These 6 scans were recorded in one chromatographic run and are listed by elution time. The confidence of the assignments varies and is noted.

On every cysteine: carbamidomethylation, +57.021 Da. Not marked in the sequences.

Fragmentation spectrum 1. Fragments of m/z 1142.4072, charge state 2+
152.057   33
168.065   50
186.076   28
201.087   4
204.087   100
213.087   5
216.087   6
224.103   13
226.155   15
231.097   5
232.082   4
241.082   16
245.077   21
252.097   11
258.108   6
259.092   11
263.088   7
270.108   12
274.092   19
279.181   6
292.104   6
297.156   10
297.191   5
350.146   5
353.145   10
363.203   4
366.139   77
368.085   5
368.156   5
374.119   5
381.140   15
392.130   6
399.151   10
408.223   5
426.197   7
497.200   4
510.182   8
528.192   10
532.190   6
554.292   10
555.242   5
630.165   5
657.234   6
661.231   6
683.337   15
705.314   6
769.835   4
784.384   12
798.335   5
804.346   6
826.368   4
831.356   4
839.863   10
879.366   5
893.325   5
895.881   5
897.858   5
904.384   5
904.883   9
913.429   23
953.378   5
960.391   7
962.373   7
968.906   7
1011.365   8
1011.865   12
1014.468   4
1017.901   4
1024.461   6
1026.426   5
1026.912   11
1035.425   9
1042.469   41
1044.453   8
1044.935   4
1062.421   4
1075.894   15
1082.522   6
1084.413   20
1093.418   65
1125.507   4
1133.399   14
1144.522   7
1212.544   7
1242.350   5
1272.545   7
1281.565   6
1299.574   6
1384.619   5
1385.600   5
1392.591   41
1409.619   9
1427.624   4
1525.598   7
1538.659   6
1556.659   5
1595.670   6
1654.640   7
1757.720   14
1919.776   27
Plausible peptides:
#1 KPAQEETEETS[+79.9663]SQES[+79.9663]AEED (40%)
#2 KPAQEETEET[+79.9663]SSQES[+79.9663]AEED (30%)
#3 KPAQEETEETSS[+79.9663]QES[+79.9663]AEED (25%)
The site of the modification is ambiguous.
Assignments, assuming the first: b(2) 226.155, y(2)-H2O 245.077, y(2) 263.088, b(3)-H2O 279.181, int PAQ 297.156, b(3) 297.191, int ES[+79.9663]A 368.085, y(3)-H2O 374.119, y(3) 392.130, b(4)-NH3 408.223, int PAQE 426.197, y(5)-H3PO4 532.190, b(5) 554.292, int PAQEE 555.242, y(5) 630.165, y(6)-H3PO4 661.231, b(6) 683.337, b(7) 784.384, b(16)-H3PO4^2 897.858, b(8) 913.429, b(17)-H3PO4^2 962.373, b(17)^2 1011.365, b(17)^2 isotope 1011.865, a(9) 1014.468, b(9)-H2O 1024.461, b(9) 1042.469, b(18)^2 1075.894, precursor-H3PO4^2 1093.418, b(10)-H2O 1125.507, precursor-H2O^2 1133.399, b(11)-H3PO4 1212.544, y(10) 1242.350, b(12)-H3PO4 1299.574, b(13)-H3PO4 1427.624, b(13) 1525.598, b(14)-H3PO4 1556.659, b(14) 1654.640

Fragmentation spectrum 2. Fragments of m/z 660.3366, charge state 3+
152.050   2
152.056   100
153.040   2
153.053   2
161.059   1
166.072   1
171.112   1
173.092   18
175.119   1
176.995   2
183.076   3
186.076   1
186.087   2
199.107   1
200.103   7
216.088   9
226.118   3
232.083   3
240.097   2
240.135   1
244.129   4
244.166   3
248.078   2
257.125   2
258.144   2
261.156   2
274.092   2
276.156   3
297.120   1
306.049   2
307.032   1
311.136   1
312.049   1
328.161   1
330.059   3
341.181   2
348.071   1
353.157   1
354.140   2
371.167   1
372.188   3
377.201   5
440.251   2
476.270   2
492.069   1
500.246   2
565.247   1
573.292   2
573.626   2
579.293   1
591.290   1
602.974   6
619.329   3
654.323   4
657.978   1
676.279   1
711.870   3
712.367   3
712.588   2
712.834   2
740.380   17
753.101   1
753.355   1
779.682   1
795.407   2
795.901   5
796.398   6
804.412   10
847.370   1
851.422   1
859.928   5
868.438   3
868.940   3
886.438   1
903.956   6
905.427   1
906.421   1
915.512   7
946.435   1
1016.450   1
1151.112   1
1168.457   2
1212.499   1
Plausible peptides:
#1 TAAQQGGQANHPTAAVVTEK (99%)
Modifications: none
Monoisotopic mass: 1977.9868 Da
Stretches of unproven order: T1-A2, G7-Q8, A9-H11, P12-V16, E19-K20
Assignments: b(2) 173.092, b(3)-H2O 226.118, b(3) 244.129, int GQA 257.125, y(2)-H2O 258.144, y(2) 276.156, int AQQ 328.161, int PTAA 341.181, int QQGG 371.167, b(4) 372.188, y(3) 377.201, int PTAAV 440.251, y(4) 476.270, b(5) 500.246, y(17)^3 579.293, y(18)^3 602.974, y(12)^2 619.329, y(14)^2 711.870, y(14)^2 isotope 712.367, y(15)^2 740.380, y(16)-H2O^2 795.407, y(16)-NH3^2 795.901, y(16)-NH3^2 isotope 796.398, y(16)^2 804.412, y(17)-NH3^2 859.928, y(17)^2 868.438, y(17)^2 isotope 868.940, y(18)^2 903.956, y(9) 915.512

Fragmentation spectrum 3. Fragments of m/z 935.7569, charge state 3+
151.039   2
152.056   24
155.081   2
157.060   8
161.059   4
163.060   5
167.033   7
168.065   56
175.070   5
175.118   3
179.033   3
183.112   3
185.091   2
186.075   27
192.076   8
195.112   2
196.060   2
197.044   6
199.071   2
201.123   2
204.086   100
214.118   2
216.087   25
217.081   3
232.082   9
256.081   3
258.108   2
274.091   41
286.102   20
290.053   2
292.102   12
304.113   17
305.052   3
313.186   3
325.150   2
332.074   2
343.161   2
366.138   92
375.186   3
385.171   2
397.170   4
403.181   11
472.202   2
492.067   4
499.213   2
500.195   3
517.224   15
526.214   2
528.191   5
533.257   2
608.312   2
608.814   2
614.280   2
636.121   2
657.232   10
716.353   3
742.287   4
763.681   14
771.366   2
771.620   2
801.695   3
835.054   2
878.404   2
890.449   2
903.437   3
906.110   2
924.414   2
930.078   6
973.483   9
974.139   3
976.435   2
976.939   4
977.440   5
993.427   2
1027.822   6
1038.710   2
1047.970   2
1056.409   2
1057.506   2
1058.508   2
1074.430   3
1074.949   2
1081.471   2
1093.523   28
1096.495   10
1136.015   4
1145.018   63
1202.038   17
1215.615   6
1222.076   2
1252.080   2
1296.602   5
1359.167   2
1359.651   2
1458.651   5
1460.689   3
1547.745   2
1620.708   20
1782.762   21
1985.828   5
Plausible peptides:
#1 SSEVNPPSDETDSSSAPSKEQLEQEK (90%)
Modifications: none
Monoisotopic mass: 2804.2472 Da
Stretches of unproven order: S8-D12, S13-A16, P17-K19, E20-L22, E23-K26
Assignments: b(2)-H2O 157.060, b(2) 175.070, b(3)-H2O 286.102, b(3) 304.113, int PSK 313.186, int EVN-H2O 325.150, int EVN 343.161, a(4) 375.186, b(4)-H2O 385.171, int PPSD 397.170, b(4) 403.181, b(5)-H2O 499.213, b(5)-NH3 500.195, b(5) 517.224, int PPSDE 526.214, y(4) 533.257, y(10)^2 608.312, y(10)^2 isotope 608.814, b(6) 614.280, y(7) 903.437, precursor-NH3^3 930.078, y(19)^2 1047.970, y(20)^2 1096.495, y(21)-H2O^2 1136.015, y(21)^2 1145.018, y(22)^2 1202.038, y(10) 1215.615, y(14) 1547.745

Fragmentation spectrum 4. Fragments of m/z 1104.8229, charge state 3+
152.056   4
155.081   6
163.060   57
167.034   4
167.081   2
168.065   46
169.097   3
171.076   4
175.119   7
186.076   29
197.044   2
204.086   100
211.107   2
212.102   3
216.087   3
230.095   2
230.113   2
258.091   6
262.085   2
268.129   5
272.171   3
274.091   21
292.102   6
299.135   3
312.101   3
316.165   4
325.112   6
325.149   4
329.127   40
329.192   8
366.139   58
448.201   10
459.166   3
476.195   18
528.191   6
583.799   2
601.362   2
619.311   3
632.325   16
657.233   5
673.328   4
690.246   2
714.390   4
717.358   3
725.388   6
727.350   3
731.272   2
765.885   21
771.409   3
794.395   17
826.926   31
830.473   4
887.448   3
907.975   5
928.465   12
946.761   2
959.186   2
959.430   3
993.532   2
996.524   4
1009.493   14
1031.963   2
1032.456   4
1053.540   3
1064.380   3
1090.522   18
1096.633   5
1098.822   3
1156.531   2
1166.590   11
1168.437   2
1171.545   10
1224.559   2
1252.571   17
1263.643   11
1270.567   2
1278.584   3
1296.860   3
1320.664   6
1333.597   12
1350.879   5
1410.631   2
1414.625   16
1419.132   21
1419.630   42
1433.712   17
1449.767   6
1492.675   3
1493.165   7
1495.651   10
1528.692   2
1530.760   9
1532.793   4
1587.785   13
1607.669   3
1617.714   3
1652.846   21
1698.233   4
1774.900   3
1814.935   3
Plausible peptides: unknown

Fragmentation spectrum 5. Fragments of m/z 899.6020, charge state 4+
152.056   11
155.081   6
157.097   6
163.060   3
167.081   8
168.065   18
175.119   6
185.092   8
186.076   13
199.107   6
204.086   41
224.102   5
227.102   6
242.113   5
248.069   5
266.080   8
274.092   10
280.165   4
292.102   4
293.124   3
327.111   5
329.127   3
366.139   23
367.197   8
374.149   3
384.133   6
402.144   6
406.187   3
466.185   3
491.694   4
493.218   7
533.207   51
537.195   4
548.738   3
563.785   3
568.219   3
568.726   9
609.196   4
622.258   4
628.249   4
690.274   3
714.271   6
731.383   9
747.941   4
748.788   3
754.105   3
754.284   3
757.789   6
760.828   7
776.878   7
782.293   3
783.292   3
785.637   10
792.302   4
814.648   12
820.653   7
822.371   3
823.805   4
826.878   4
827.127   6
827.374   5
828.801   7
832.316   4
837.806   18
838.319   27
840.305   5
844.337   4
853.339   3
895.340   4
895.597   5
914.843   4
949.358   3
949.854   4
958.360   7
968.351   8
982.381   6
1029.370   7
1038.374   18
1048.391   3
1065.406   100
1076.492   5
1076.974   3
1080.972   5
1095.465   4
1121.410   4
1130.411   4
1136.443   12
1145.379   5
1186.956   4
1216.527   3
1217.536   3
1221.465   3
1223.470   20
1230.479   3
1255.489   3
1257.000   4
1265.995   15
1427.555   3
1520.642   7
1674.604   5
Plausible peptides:
#1 CPAHSHYELCGDSCPGSCPSLSAPEGCESACR (99%)
Modifications: only the fixed ones
Monoisotopic mass: 3594.3785 Da
Stretches of unproven order: C1-A3, S5-H6, G11-D12, P15-G16, P19-S20, E25-G26, A30-C31
Assignments: int PG 155.081, int PS-CO 157.097, int PS-H2O 167.081, y(1) 175.119, int PS 185.092, int PE-CO 199.107, int PGS-H2O 224.102, int PE 227.102, int PGS 242.113, int SC 248.069, b(3) 329.127, int SCPG 402.144, y(3) 406.187, b(4) 466.185, b(8)^2 491.694, y(4) 493.218, y(9)^2 533.207, y(10)^2 568.726, y(5) 622.258, b(10)^2 628.249, b(6) 690.274, b(12)^2 714.271, b(13)-H2O^2 748.788, b(13)^2 757.789, y(14)^2 760.828, y(6) 782.293, b(22)^3 820.653, b(14)-H2O^2 828.801, b(14)^2 837.806, b(23)^3 844.337, b(7) 853.339, precursor-NH3^4 895.340, precursor-NH3^4 isotope 895.597, b(16)^2 914.843, b(17)-H2O^2 949.358, b(17)-H2O^2 isotope 949.854, b(17)^2 958.360, y(8) 968.351, b(8) 982.381, b(18)-H2O^2 1029.370, b(18)^2 1038.374, y(9) 1065.406, b(9) 1095.465, b(20)-H2O^2 1121.410, b(20)^2 1130.411, y(10) 1136.443, b(21)^2 1186.956, b(22)-H2O^2 1221.465, y(11) 1223.470, b(22)^2 1230.479, b(10) 1255.489, b(23)^2 1265.995, b(12) 1427.555, y(14) 1520.642, b(14) 1674.604

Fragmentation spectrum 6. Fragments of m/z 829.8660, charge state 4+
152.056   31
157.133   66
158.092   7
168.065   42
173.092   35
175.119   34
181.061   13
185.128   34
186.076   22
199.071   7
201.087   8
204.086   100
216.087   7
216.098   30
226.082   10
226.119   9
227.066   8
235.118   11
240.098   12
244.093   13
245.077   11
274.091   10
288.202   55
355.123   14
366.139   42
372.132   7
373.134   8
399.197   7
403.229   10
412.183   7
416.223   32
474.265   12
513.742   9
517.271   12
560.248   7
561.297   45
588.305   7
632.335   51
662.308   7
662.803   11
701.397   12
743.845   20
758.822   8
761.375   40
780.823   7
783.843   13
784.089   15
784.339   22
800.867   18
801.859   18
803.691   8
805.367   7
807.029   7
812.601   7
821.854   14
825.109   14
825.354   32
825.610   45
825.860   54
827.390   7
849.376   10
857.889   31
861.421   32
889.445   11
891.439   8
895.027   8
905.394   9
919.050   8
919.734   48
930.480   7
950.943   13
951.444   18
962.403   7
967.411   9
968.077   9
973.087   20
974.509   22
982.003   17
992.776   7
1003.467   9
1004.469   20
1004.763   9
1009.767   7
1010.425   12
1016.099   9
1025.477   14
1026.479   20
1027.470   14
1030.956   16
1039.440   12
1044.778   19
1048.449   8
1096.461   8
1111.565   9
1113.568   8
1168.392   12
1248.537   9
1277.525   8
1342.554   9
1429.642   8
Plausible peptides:
#1 ALSQCPQGHNYCSVNNGGCTHLCLATPGSR (99%)
Modifications: only the fixed ones
Monoisotopic mass: 3315.4390 Da
Stretches of unproven order: A1-L2, S3-Q4, P6-Y11, S13-V14, G17-T20, P27-S29
Assignments: a(2) 157.133, y(1)-NH3 158.092, y(1) 175.119, b(2) 185.128, y(4)-NH3 399.197, y(4) 416.223, y(5) 517.271, b(5) 560.248, y(6) 588.305, y(7) 701.397, y(14)^2 743.845, y(15)^2 800.867, precursor-H2O^4 825.354, precursor-NH3^4 825.610, precursor-NH3^4 isotope 825.860, y(16)-NH3^2 849.376, y(16)^2 857.889, y(8) 861.421, y(25)^3 919.734, y(18)^2 950.943, y(18)^2 isotope 951.444, b(9)-NH3 962.403, y(26)^3 973.087, y(9) 974.509, y(19)^2 1030.956, y(28)^3 1044.778, y(10) 1111.565

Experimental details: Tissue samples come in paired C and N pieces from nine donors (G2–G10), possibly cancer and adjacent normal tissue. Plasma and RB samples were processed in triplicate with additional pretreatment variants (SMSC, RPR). Protease used: trypsin. Fragmentation | HCD.